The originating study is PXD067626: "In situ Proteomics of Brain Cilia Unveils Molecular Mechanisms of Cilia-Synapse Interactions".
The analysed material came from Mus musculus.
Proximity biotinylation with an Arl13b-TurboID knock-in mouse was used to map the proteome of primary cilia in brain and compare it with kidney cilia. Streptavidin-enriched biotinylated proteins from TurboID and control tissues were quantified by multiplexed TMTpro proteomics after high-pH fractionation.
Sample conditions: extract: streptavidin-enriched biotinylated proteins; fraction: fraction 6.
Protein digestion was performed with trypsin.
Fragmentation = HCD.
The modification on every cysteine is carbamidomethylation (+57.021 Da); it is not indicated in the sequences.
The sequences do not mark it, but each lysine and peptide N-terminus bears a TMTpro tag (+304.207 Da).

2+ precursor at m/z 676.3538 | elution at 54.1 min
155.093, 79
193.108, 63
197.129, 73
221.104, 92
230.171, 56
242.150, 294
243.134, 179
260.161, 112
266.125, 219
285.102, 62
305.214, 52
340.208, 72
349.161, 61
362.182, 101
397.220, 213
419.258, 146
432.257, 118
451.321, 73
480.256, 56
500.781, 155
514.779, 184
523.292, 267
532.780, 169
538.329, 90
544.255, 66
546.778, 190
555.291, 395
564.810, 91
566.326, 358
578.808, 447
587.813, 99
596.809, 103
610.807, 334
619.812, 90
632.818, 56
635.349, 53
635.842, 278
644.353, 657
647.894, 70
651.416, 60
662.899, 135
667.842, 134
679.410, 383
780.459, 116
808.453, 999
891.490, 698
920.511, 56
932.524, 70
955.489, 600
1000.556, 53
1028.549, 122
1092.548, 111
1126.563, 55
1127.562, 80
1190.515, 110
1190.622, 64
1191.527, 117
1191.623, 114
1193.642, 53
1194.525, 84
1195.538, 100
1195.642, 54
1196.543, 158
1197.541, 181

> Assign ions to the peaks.
y2-18 (242.150) | y2-17 (243.134) | y2 (260.161) | intact tag (305.214) | y3 (397.220) | b1 (419.258) | y4-64 (480.256) | a2 (538.329) | y4 (544.255) | b6(2+) (546.778) | b2 (566.326) | b7(2+) (610.807) | precursor-64(2+) (644.353) | a3 (651.416) | precursor-17(2+) (667.842) | b3 (679.410) | a4 (780.459) | b4 (808.453) | b5-64 (891.490) | b5 (955.489) | b6-64 (1028.549) | b6 (1092.548)

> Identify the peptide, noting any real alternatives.
NFLEM(ox)HQL
Confidence in the match: near certain

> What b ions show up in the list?
b1, b2, b3, b4, b5, b6 and b7.

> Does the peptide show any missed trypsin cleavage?
Zero.